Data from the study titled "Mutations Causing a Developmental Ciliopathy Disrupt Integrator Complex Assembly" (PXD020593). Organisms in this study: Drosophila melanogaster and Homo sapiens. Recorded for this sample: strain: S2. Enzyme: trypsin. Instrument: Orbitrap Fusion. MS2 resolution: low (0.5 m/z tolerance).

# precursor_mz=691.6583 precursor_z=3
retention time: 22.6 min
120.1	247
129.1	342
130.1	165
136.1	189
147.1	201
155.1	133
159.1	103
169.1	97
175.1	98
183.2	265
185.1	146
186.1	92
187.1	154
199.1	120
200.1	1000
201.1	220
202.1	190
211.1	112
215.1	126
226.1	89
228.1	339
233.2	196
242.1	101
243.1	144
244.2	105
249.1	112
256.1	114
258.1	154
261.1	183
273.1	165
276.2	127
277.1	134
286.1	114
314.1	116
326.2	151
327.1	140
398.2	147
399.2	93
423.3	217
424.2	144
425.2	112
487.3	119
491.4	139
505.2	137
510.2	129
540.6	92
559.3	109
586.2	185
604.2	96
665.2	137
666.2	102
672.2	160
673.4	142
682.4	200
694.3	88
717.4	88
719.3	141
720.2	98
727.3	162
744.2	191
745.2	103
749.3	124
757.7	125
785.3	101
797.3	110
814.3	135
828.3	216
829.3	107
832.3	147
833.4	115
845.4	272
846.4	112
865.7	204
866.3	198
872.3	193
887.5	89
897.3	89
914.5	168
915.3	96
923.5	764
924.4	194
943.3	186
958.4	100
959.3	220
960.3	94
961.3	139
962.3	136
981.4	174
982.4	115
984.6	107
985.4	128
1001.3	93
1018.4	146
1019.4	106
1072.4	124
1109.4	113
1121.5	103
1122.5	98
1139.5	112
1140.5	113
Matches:
1. NLDSEQGKELMNQYFEK | 99%
Mods: none
Formula: C89H137N23O32S
Calculated monoisotopic mass: 2071.9521 Da
Cleavages seen: 11 of 16
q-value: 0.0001
Neutral mass: 2071.953 Da
Order not fixed by the main ion series: N1-L2, D3-E5, Q6-G7, N12-Q13
Labelled peaks:
120.1  imm F
129.1  y1-H2O
136.1  imm Y
147.1  y1
200.1  a2
228.1  b2
276.2  y2
423.3  y3
559.3  b5
586.2  y4
665.2  y10 2+
744.2  b7 or b13 2+
757.7  y12 2+
828.3  y6
829.3  y6 13C
872.3  b8
923.5  y15 2+
959.3  y7
960.3  y7 13C
1001.3  b9
1072.4  y8